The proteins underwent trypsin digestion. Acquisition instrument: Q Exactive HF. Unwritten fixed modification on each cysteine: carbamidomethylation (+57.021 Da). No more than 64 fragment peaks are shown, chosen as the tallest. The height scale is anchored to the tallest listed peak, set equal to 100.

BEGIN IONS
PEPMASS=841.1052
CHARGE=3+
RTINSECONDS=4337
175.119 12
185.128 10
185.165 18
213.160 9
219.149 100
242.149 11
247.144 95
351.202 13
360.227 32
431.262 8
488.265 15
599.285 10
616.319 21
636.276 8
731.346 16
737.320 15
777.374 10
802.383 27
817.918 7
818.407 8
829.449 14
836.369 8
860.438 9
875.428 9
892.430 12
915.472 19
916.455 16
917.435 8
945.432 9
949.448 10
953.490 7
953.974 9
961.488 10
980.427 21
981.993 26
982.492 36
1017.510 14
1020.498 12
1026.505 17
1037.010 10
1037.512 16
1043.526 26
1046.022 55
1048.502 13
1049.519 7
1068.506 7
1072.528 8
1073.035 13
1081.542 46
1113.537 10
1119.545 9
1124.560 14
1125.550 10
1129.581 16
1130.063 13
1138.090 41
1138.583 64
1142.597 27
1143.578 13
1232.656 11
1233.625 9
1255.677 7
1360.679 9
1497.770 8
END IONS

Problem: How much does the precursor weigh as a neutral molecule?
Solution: Subtract 1.00728 from the m/z and multiply the result by 3: 2520.294 Da.

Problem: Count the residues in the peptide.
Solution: Number of residues: 24.

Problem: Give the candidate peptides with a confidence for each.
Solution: FVLAGAGGVDHNQLVQLADQHFGK (confident)

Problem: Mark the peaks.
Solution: 185.128 -> int(LA) | 185.165 -> int(VL-CO) | 213.160 -> int(VL) | 219.149 -> a2 | 242.149 -> int(QL) | 247.144 -> b2 | 351.202 -> y3 | 360.227 -> b3 | 431.262 -> b4 | 488.265 -> y4 | 599.285 -> y5-NH3 | 616.319 -> y5 | 731.346 -> y6 | 802.383 -> y7 | 817.918 -> y14²⁺ | 875.428 -> y15²⁺ | 915.472 -> y8 | 916.455 -> y16-NH3²⁺ | 953.490 -> b19²⁺ | 981.993 -> y18²⁺ | 982.492 -> y18²⁺ isotope | 1017.510 -> b20²⁺ | 1026.505 -> y9-NH3 | 1037.010 -> y20-H2O²⁺ | 1037.512 -> y20-NH3²⁺ | 1043.526 -> y9 | 1046.022 -> y20²⁺ | 1072.528 -> y21-H2O²⁺ | 1073.035 -> y21-NH3²⁺ | 1081.542 -> y21²⁺ | 1125.550 -> y10-NH3 | 1129.581 -> y22-NH3²⁺ | 1138.090 -> y22²⁺ | 1138.583 -> y22²⁺ isotope | 1142.597 -> y10 | 1255.677 -> y11 | 1497.770 -> y13

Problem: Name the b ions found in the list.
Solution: b2, b3, b4, b19 and b20.

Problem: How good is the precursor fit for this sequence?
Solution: With a calculated m/z of 841.1031, the error comes to +2.5 ppm.